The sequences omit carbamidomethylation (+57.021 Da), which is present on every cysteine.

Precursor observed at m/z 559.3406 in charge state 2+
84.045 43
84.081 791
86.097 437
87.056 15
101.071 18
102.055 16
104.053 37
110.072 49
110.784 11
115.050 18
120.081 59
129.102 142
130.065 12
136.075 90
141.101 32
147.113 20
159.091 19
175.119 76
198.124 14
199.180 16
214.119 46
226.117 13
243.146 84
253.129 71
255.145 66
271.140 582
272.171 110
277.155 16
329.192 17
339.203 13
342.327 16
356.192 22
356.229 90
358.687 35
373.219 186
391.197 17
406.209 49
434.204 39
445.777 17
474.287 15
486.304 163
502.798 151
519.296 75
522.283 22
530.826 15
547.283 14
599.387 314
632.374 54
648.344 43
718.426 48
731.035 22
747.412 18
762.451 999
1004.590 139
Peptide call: IK[+114.0429]YLITPR
Probability correct: 99%
Modified residues: a diglycine remnant of ubiquitin on K2; Mass error: +1.0 ppm; Matched intensity: 55%; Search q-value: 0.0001; Protein: Sodium- and chloride-dependent taurine transporter (Slc6a6, O35316); Species: Mus musculus; Order not shown by the fragments: none
Peak identities:
- imm(L/I), 86.097
- imm(Y), 136.075
- y1, 175.119
- y2-NH3, 255.145
- y2, 272.171
- internal YL, 277.155
- b2-NH3, 339.203
- y3-NH3, 356.192
- b2, 356.229
- y3, 373.219
- internal K[+114.0429]Y, 406.209
- y4, 486.304
- y7++, 502.798
- b3, 519.296
- y5, 599.387
- b4, 632.374
- y6, 762.451
- y7, 1004.590

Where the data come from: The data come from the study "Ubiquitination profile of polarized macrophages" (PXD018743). Organism of origin: Mus musculus. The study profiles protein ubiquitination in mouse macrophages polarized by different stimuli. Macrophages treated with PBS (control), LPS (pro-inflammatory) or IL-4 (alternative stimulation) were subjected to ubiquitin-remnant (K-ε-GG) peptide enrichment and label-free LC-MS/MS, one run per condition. Conditions of this sample: material: macrophages; treatment: lipopolysaccharide; extract: K-ε-GG ubiquitin remnant peptide enrichment. The proteins were cleaved with trypsin. These are HCD spectra acquired on Q Exactive.